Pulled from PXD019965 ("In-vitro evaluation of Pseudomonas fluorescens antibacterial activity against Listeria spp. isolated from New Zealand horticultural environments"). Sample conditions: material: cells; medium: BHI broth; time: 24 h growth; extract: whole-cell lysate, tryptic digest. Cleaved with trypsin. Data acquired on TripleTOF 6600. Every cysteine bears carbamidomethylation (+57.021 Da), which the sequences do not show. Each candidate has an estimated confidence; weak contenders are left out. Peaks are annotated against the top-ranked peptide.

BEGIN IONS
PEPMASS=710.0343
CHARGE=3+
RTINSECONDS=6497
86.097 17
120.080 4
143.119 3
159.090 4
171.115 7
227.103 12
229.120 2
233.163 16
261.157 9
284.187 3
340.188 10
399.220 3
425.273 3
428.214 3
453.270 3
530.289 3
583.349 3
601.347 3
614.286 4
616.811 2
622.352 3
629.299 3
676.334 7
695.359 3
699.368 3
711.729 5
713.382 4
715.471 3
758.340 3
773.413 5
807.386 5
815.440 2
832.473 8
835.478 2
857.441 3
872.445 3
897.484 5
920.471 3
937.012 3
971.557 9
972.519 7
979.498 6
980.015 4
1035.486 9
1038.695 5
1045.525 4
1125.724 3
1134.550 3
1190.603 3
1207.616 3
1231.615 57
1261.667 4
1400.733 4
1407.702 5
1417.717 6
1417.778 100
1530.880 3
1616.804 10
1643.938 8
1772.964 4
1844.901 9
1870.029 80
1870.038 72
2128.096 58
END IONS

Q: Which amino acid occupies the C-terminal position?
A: It is lysine (K).

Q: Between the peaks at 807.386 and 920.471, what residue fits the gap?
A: Delta = 113.085; match: leucine or isoleucine (L/I) (residue mass 113.084).

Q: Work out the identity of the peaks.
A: 676.334 (y(6)) | 807.386 (y(7) +M) | 920.471 (y(8) +L) | 1035.486 (y(9) +D) | 1134.550 (y(10) +V) | 1231.615 (y(11) +P) | 1417.717 (y(12) +W) | 1616.804 (y(14) +AQ) | 979.498 (y(17)^2 +IDL) | 171.115 (b(2) +VA) | 399.220 (b(4) +ID) | 583.349 (b(6) +LA) | 897.484 (b(8) +QW) | 1844.901 (b(17)) | 1190.603 (b(11)-H2O) | 143.119 (a(2)) | 2128.096 (prec) | 428.214 (internal DLAQ) | 86.097 (Imm-L/I) | 120.080 (Imm-F) | 159.090 (Imm-W)

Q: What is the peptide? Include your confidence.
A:
* VAIDLAQWPVDLMSFSAHK (confidence 99%)